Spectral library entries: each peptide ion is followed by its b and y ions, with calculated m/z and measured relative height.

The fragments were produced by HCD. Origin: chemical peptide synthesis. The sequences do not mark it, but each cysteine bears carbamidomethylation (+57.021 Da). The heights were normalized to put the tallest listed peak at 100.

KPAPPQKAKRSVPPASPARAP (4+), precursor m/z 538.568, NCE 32
- 256.153|68 "y5(2+)"
- 299.669|33 "y6(2+)"
- 414.246|21 "y4"
- 432.240|26 "y9(2+)"
- 462.617|22 "b13(3+)"
- 494.968|30 "b14(3+)"
- 511.299|100 "y5"
- 518.647|22 "b15(3+)"
- 547.658|21 "b16(3+)"
- 598.331|43 "y6"
- 619.027|79 "y18(3+)"
- 619.356|51 "b6"
- 669.368|43 "y7"
- 675.057|29 "y20(3+)"
- 766.421|36 "y8"
- 777.467|32 "b15(2+)"
- 820.983|14 "b16(2+)"
- 863.473|11 "y9"
- 879.510|15 "y17(2+)"

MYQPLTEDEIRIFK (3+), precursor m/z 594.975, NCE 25
- 147.113|2 "y1"
- 294.181|2 "y2"
- 295.111|10 "b2"
- 338.729|1 "y5(2+)"
- 403.250|1 "y6(2+)"
- 407.265|1 "y3"
- 423.170|10 "b3"
- 460.764|1 "y7(2+)"
- 525.285|2 "y8(2+)"
- 563.366|1 "y4"
- 575.809|6 "y9(2+)"
- 632.351|3 "y10(2+)"
- 676.450|1 "y5"
- 680.877|100 "y11(2+)"
- 744.906|31 "y12(2+)"
- 805.493|1 "y6"
- 826.438|14 "y13(2+)"
- 920.520|1 "y7"
- 1049.563|1 "y8"
- 1150.610|2 "y9"
- 1263.694|1 "y10"
- 1360.747|1 "y11"

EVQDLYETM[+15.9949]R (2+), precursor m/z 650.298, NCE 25
- 175.119|4 "y1"
- 229.118|15 "b2"
- 322.154|6 "y2"
- 357.177|14 "b3"
- 358.158|4 "y5(2+)"
- 414.700|2 "y6(2+)"
- 423.202|28 "y3"
- 472.204|14 "b4"
- 472.213|14 "y7(2+)"
- 536.242|31 "y8(2+)"
- 552.245|58 "y4"
- 585.288|10 "b5"
- 585.777|2 "y9(2+)"
- 715.308|100 "y5"
- 748.351|3 "b6"
- 828.392|23 "y6"
- 877.394|1 "b7"
- 943.419|45 "y7"
- 978.441|1 "b8"
- 1071.478|24 "y8"
- 1125.477|1 "b9"

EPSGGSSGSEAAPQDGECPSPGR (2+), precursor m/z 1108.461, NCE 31
- 175.119|2 "y1"
- 227.103|1 "b2"
- 232.140|1 "y2"
- 329.193|16 "y3"
- 416.225|2 "y4"
- 428.178|1 "b5"
- 513.278|22 "y5"
- 515.210|1 "b6"
- 600.259|3 "y11(2+)"
- 602.242|1 "b7"
- 659.263|3 "b8"
- 673.309|15 "y6"
- 746.295|2 "b9"
- 802.351|2 "y7"
- 859.373|28 "y8"
- 875.338|3 "b10"
- 946.375|5 "b11"
- 974.400|9 "y9"
- 1017.412|7 "b12"
- 1043.940|1 "y22(2+)"
- 1102.458|3 "y10"
- 1199.511|100 "y11"
- 1270.548|24 "y12"
- 1341.585|16 "y13"
- 1470.628|5 "y14"
- 1557.660|4 "y15"
- 1614.681|6 "y16"
- 1701.713|3 "y17"
- 1788.745|1 "y18"
- 1902.788|1 "y20"

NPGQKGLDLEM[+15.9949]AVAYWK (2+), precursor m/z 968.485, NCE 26
- 333.192|24 "y2"
- 397.183|13 "b4"
- 496.255|27 "y3"
- 525.278|10 "b5"
- 567.293|31 "y4"
- 802.393|8 "b15(2+)"
- 810.410|12 "b8"
- 862.937|43 "y15(2+)"
- 911.464|37 "y16(2+)"
- 923.495|100 "b9"
- 1369.678|10 "b13"
- 1411.693|14 "y12"
- 1539.788|9 "y13"

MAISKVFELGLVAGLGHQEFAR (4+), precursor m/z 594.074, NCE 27
- 175.119|4 "y1"
- 203.085|31 "b2"
- 316.169|7 "b3"
- 393.224|3 "y3"
- 394.196|7 "y6(2+)"
- 395.544|4 "y11(3+)"
- 422.707|9 "y7(2+)"
- 453.741|7 "b8(2+)"
- 479.249|6 "y8(2+)"
- 507.759|49 "y9(2+)"
- 538.794|8 "b10(2+)"
- 543.278|100 "y10(2+)"
- 592.812|75 "y11(2+)"
- 595.336|7 "b11(2+)"
- 649.354|20 "y12(2+)"
- 650.326|13 "y5"
- 657.699|9 "y18(3+)"
- 677.865|68 "y13(2+)"
- 686.709|30 "y19(3+)"
- 724.404|44 "y20(3+)"
- 734.407|23 "y14(2+)"
- 748.083|47 "y21(3+)"
- 777.433|4 "b7"
- 787.385|4 "y6"
- 798.928|11 "y15(2+)"
- 844.406|17 "y7"
- 872.462|18 "y16(2+)"
- 906.475|16 "b8"
- 921.997|13 "y17(2+)"
- 1014.512|8 "y9"
- 1019.559|9 "b9"
- 1029.560|3 "y19(2+)"
- 1076.581|27 "b10"
- 1085.549|7 "y10"
- 1189.665|10 "b11"
- 1354.723|4 "y13"

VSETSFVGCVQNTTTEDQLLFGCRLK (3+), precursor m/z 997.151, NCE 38
- 147.113|7 "y1"
- 187.108|32 "b2"
- 416.298|13 "y3"
- 417.198|13 "b4"
- 576.329|13 "y4"
- 633.350|95 "y5"
- 651.298|6 "b6"
- 750.367|5 "b7"
- 780.419|100 "y6"
- 841.433|5 "y14(2+)"
- 893.503|72 "y7"
- 962.483|6 "y16(2+)"
- 1006.587|36 "y8"
- 1134.645|67 "y9"
- 1249.672|29 "y10"
- 1378.715|24 "y11"
- 1479.762|41 "y12"
- 1580.810|29 "y13"
- 1681.858|20 "y14"
- 1795.901|15 "y15"
- 1923.959|9 "y16"

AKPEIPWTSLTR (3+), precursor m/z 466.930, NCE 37
- 175.119|26 "y1"
- 195.129|1 "y3(2+)"
- 200.139|14 "b2"
- 238.645|1 "y4(2+)"
- 276.167|20 "y2"
- 289.169|1 "y5(2+)"
- 297.192|9 "b3"
- 318.689|1 "b6(2+)"
- 382.208|1 "y6(2+)"
- 389.251|22 "y3"
- 426.235|5 "b4"
- 430.735|4 "y7(2+)"
- 476.283|80 "y4"
- 539.319|13 "b5"
- 577.330|100 "y5"
- 636.372|5 "b6"
- 763.410|28 "y6"
- 822.451|2 "b7"
- 860.462|21 "y7"
- 973.547|2 "y8"
- 1102.589|1 "y9"

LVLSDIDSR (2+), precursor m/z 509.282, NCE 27
- 175.119|1 "y1"
- 213.160|49 "b2"
- 262.151|15 "y2"
- 303.148|1 "y5(2+)"
- 326.244|4 "b3"
- 346.664|1 "y6(2+)"
- 377.178|3 "y3"
- 403.206|7 "y7(2+)"
- 413.276|1 "b4"
- 452.740|1 "y8(2+)"
- 490.262|8 "y4"
- 528.303|1 "b5"
- 605.289|12 "y5"
- 641.387|1 "b6"
- 692.321|41 "y6"
- 756.414|1 "b7"
- 805.405|100 "y7"
- 904.473|6 "y8"

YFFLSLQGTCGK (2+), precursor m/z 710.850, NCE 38
- 147.113|5 "y1"
- 204.134|17 "y2"
- 311.139|100 "b2"
- 364.165|52 "y3"
- 458.207|13 "b3"
- 465.213|21 "y4"
- 522.234|60 "y5"
- 650.293|19 "y6"
- 763.377|20 "y7"
- 850.409|50 "y8"
- 963.493|18 "y9"
- 1110.561|16 "y10"
- 1257.630|1 "y11"

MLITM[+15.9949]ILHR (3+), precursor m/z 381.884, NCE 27
- 175.119|56 "y1"
- 213.135|6 "y3(2+)"
- 245.132|24 "b2"
- 312.178|47 "y2"
- 343.194|22 "y5(2+)"
- 393.718|100 "y6(2+)"
- 425.262|53 "y3"
- 450.260|41 "y7(2+)"
- 506.802|16 "y8(2+)"
- 538.346|64 "y4"
- 685.381|33 "y5"
- 786.429|57 "y6"

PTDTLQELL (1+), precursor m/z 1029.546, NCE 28
- 199.108|6 "b2"
- 245.186|2 "y2"
- 314.135|32 "b3"
- 374.229|2 "y3"
- 415.182|47 "b4"
- 502.287|9 "y4"
- 528.266|46 "b5"
- 615.371|3 "y5"
- 656.325|59 "b6"
- 716.419|2 "y6"
- 785.368|100 "b7"
- 898.452|68 "b8"

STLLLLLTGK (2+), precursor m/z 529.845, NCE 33
- 147.113|6 "y1"
- 189.087|36 "b2"
- 204.134|15 "y2"
- 302.171|29 "b3"
- 305.182|48 "y3"
- 322.721|1 "y6(2+)"
- 415.255|12 "b4"
- 418.266|35 "y4"
- 435.805|1 "y8(2+)"
- 528.339|5 "b5"
- 531.350|51 "y5"
- 641.423|1 "b6"
- 644.434|100 "y6"
- 757.518|81 "y7"
- 870.602|52 "y8"
- 971.650|1 "y9"

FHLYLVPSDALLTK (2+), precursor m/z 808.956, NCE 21
- 147.113|2 "y1"
- 248.160|6 "y2"
- 285.135|96 "b2"
- 361.245|4 "y3"
- 398.219|70 "b3"
- 474.329|1 "y4"
- 545.366|6 "y5"
- 561.282|30 "b4"
- 572.295|1 "b10(2+)"
- 628.837|1 "b11(2+)"
- 666.892|1 "y12(2+)"
- 674.366|42 "b5"
- 685.379|1 "b12(2+)"
- 735.422|15 "y13(2+)"
- 747.425|2 "y7"
- 773.434|83 "b6"
- 844.477|100 "y8"
- 870.487|1 "b7"
- 943.546|40 "y9"
- 1056.630|27 "y10"
- 1072.546|2 "b9"
- 1143.583|1 "b10"
- 1219.693|40 "y11"
- 1256.667|2 "b11"
- 1332.777|44 "y12"
- 1369.751|3 "b12"
- 1470.799|1 "b13"